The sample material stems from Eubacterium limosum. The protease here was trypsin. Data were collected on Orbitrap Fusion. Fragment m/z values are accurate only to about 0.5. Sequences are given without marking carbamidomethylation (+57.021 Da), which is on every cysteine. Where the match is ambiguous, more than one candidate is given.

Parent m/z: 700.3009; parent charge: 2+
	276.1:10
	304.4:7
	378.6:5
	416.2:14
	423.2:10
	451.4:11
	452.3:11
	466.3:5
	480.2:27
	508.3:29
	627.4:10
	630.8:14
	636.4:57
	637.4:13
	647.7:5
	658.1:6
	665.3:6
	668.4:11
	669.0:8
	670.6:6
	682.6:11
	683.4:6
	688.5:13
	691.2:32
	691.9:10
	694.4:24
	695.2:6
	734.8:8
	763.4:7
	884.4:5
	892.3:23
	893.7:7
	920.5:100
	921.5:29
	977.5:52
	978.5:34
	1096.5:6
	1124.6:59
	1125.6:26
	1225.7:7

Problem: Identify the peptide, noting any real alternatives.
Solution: GAM[+15.9949]FGPEGEGFER (confidence 99%)

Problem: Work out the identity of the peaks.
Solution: b3 at 276.1 | b4 at 423.2 | y3 at 451.4 | b5 at 480.2 | y4 at 508.3 | y11-H2O 2+ at 627.4 | y11 2+ at 636.4 | precursor-H2O 2+ at 691.2 | y6 at 694.4 | y6 isotope at 695.2 | b8 at 763.4 | b9 at 892.3 | y8 at 920.5 | y8 isotope at 921.5 | y9 at 977.5 | y9 isotope at 978.5 | b11 at 1096.5 | y10 at 1124.6 | y10 isotope at 1125.6

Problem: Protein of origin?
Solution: cysteine-S-conjugate beta-lyase (B2M23_08260, A0AAC9W309), residues 355 to 367 (other genes whose proteins hold it: 1).

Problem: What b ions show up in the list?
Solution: b3, b4, b5, b8, b9 and b11.